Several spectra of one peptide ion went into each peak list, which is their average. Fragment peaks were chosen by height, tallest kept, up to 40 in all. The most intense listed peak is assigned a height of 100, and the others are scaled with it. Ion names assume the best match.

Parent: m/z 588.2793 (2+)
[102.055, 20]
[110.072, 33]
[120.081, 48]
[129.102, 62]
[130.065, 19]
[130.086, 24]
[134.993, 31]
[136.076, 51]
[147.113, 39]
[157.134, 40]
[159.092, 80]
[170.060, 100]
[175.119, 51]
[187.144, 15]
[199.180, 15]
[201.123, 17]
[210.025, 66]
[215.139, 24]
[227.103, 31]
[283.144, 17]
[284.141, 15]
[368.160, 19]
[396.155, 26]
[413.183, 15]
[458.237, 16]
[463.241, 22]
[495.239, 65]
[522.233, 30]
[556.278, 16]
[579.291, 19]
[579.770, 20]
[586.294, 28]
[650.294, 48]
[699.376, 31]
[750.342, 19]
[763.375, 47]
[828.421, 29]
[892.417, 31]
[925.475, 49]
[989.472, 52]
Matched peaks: 102.055 Imm-E; 159.092 Imm-W; 175.119 y1; 284.141 b2; 413.183 b3; 458.237 y4-CH4SO; 463.241 y8-CH4SO^2; 495.239 y8^2; 522.233 y4; 556.278 prec-CH4SO^2; 579.770 prec-NH3^2; 586.294 y5-CH4SO; 650.294 y5; 699.376 y6-CH4SO; 763.375 y6; 828.421 y7-CH4SO; 892.417 y7; 925.475 y8-CH4SO; 989.472 y8
Peptide: WPEIQAEM(+15.99)R 0.99
Mods: oxidation on M8
Formula: C51H78N14O16S
Explained intensity: 48%
Source protein: Putative uncharacterized protein YdfE (ydfE, Q47138)
Residues: 185-193

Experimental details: The sample under study is from Escherichia coli. The fragments were produced by HCD.